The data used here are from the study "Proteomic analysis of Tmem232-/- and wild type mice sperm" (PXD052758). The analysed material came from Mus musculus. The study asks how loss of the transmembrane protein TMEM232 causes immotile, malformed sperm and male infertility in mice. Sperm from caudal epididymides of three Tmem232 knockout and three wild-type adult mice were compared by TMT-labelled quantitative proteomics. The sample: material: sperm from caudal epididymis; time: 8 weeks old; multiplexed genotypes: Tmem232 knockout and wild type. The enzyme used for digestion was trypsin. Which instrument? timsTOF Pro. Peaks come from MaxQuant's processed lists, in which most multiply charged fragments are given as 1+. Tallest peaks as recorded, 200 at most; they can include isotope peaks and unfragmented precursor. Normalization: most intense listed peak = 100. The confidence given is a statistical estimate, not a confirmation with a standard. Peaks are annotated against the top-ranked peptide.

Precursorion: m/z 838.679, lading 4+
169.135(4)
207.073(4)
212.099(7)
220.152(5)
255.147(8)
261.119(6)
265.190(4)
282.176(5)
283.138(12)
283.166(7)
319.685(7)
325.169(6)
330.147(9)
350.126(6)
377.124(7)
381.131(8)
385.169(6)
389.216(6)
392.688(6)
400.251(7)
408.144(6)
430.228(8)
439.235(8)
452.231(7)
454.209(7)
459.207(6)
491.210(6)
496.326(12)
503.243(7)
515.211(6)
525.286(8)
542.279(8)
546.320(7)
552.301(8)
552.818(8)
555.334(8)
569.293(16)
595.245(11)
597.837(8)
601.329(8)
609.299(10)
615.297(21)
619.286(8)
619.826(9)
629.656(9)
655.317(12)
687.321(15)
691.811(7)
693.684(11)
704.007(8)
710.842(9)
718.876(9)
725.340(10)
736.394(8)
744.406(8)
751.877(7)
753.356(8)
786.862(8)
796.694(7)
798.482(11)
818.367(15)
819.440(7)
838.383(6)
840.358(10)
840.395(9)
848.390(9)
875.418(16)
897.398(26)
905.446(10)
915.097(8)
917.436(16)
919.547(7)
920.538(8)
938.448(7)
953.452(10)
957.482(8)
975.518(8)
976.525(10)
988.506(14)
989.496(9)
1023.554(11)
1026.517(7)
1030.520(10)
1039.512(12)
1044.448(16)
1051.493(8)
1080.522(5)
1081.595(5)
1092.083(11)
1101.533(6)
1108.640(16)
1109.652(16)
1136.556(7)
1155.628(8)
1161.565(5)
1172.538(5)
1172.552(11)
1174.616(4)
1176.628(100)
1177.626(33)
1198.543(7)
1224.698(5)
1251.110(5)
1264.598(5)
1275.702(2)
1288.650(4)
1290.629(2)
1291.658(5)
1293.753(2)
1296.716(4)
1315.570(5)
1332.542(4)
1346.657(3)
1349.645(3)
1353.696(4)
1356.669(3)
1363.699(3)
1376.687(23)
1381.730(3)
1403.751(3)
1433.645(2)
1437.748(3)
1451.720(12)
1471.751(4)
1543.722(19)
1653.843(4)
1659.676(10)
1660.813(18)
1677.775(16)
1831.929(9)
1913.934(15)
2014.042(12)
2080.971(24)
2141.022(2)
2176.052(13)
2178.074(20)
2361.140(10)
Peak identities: y9 = 1176.628 | y9 isotope = 1177.626 | b8 = 897.398 | b13-17 = 1543.722 | b9 = 1044.448 | b17 = 1913.934 | internal PC(+57.02)YFIH = 818.367 | b19 = 2176.052 | internal PGQ = 283.138 | y4 = 496.326 | b10 = 1172.552 | b6 = 725.340 | b17^2 = 957.482 | b23^3 = 915.097 | y13^2 = 819.440 | y7 = 919.547 | b3-18 = 408.144 | internal KPY = 389.216 | y10 = 1275.702
Likeliest peptide: C(+57.02)QHSVLGDFKPYKPGQAYVPC(+57.02)YFIHVLK
Confidence in the match: 0.90
Intensity explained: 25%
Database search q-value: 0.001
From protein: Glycine N-methyltransferase (Gnmt, Q9QXF8)
Location: 263-290
Protein's organism: Mus musculus
Neutral mass: 3350.687 Da